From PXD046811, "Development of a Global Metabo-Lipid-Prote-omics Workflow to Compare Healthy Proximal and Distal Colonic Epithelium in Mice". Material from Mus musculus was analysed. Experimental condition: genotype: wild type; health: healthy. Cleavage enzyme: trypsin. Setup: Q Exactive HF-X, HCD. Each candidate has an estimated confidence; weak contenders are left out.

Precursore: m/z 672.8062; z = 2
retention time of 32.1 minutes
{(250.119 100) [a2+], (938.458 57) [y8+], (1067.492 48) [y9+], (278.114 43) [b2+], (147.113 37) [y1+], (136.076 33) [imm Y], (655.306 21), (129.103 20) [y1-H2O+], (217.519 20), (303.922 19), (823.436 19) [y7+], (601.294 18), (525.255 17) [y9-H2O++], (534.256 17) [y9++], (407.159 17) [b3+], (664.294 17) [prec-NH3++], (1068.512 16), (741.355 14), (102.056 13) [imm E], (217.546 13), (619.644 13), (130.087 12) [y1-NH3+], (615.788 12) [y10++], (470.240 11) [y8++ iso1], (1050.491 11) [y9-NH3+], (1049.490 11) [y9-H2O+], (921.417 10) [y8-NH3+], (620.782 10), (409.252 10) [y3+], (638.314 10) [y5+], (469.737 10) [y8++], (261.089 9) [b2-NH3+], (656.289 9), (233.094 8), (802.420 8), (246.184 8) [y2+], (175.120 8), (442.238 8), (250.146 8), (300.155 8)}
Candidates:
#1 NYEN[Deamidated]GKNDYVK, 99%
Modified residues: deamidation on N4 | Elemental formula: C58H85N15O22 | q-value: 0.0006